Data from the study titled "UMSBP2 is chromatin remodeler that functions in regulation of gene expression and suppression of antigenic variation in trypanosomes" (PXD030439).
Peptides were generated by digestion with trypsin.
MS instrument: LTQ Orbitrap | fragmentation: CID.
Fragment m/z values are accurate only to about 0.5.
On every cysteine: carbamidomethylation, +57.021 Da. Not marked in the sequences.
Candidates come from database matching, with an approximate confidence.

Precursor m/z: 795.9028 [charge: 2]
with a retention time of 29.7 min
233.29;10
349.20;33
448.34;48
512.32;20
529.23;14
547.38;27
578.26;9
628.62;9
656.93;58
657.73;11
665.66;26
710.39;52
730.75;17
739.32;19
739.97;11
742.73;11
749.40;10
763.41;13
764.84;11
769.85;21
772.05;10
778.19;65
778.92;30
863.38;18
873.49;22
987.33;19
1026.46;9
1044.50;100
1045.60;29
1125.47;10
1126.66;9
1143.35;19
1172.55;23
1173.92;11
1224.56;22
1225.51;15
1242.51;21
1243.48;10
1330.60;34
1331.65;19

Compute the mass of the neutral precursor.
1589.791 Da. Working: subtract the proton mass 1.00728 from the m/z, then multiply by 2.

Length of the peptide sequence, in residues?
It has 14 residues.

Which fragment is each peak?
349.20 -> y3+ +SSR, 448.34 -> y4+ +V, 710.39 -> y6+ +YV, 873.49 -> y7+ +Y, 1044.50 -> y9+ +GN, 1172.55 -> y10+ +Q, 1330.60 -> y12+ +GT, 739.32 -> y13++ +F, 1242.51 -> b11+, 656.93 -> y12-H2O++, 863.38 -> b8-H2O+, 1125.47 -> b10-H2O+, 1224.56 -> b11-H2O+, 233.29 -> a2+, 529.23 -> b5-H2O+ or y5-H2O+, 547.38 -> y5+ or b5+, 1026.46 -> b9-H2O+ or y9-H2O+, 1045.60 -> y9+ M+1, 1126.66 -> b10-H2O+ M+1, 1225.51 -> b11-H2O+ M+1, 1243.48 -> b11+ M+1, 1331.65 -> y12+ M+1

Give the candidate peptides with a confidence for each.
IFGTQGNYYVVSSR
How sure: 0.99